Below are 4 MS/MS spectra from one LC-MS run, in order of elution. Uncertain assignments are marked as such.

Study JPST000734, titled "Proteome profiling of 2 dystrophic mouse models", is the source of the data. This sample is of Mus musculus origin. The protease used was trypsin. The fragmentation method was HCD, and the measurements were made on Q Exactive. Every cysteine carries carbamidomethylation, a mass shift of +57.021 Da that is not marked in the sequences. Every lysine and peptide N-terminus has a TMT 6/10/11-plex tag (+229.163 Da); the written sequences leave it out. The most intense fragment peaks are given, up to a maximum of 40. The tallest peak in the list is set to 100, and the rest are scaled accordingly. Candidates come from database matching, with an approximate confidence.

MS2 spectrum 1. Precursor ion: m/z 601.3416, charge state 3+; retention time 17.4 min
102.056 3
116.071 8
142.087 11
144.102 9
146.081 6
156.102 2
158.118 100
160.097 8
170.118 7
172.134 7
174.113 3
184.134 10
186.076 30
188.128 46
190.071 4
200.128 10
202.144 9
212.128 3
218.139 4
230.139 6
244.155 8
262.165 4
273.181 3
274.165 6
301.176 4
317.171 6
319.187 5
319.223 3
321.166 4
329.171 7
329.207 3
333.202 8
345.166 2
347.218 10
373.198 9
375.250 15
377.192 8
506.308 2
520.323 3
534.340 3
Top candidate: not identified

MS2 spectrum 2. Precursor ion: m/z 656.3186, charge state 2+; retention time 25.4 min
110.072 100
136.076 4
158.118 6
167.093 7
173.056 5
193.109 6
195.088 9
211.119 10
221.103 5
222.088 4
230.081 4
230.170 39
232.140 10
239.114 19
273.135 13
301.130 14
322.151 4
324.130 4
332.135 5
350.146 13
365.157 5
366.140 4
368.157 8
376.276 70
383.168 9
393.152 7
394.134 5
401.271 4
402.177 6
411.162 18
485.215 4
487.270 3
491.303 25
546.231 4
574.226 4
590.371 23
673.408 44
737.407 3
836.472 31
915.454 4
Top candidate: no peptide assigned

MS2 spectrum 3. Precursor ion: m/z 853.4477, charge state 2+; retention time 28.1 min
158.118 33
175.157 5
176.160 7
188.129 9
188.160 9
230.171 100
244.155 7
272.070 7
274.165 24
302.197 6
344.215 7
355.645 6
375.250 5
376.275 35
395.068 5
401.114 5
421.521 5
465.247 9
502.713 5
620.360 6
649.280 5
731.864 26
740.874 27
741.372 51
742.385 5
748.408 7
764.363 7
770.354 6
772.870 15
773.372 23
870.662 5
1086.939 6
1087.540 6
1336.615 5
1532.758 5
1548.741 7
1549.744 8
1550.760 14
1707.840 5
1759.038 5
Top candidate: unassigned

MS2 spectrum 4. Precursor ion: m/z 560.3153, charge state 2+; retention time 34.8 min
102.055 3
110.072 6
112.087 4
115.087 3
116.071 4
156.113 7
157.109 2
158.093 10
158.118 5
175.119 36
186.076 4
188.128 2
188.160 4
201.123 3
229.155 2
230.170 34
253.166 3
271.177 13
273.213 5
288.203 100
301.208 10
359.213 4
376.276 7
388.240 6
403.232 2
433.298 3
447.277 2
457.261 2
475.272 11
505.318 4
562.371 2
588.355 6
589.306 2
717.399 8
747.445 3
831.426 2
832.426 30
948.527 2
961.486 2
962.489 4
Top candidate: ASSLEDLR
Confidence in the match: very likely, 95%
Could also be: n/a
Molecular formula: C44[13C]4H83N12[15N]O17
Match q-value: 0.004
Protein match: 28S rRNA (cytosine-C(5))-methyltransferase (Nsun5, Q8K4F6)
Residues: 165-172
Protein's organism: Mus musculus
Marked peaks:
| m/z | ion |
|---|---|
| 175.119 | y1 |
| 288.203 | y2 |
| 403.232 | y3 |
| 301.208 | b1 |
| 388.240 | b2 |
| 475.272 | b3 |
| 588.355 | b4 |
| 717.399 | b5 |
| 832.426 | b6 |
| 157.109 | y1-H2O |
| 158.093 | y1-NH3 |
| 271.177 | y2-NH3 |
| 457.261 | b3-H2O |
| 273.213 | a1 |
| 447.277 | a3 |
| 201.123 | int. SL |
| 102.055 | imm. E |
| 112.087 | imm. R-NH3 |
| 230.170 | tag ion |